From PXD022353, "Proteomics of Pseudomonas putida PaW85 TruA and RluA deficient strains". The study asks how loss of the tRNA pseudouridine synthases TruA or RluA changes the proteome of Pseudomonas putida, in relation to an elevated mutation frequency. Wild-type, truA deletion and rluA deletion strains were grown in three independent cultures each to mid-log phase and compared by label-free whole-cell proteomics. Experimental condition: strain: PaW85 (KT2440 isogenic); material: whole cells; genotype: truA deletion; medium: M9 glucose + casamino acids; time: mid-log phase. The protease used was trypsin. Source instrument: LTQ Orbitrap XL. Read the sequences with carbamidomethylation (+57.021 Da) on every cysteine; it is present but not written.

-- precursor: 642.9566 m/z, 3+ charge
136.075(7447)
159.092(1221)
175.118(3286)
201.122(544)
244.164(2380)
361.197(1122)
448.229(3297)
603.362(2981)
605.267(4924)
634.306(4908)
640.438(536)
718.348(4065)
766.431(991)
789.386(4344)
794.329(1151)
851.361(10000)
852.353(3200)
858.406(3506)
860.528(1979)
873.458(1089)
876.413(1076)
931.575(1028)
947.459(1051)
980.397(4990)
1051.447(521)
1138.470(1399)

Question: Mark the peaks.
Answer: 175.12 y1 +R | 361.20 y2 +W | 448.23 y3 +S | 634.31 y4 +W | 794.33 y5 +C | 851.36 y6 +G | 980.40 y7 +E | 1051.45 y8 +A | 1138.47 y9 +S | 605.27 b5 | 718.35 b6 +L | 789.39 b7 +A | 876.41 b8 +S | 947.46 b9 +A | 858.41 b8-H2O | 159.09 immonium W

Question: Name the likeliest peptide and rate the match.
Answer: {"GREFDLASAEGCWSWR": 0.99}

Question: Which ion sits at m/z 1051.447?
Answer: m/z 1051.447: y8, the last 8 residues (AEGCWSWR), charge 1+.

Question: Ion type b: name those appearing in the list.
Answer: b5, b6, b7, b8 and b9.

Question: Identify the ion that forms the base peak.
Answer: Peak m/z 851.361 -> y6: the last 6 residues (GCWSWR), charge 1+.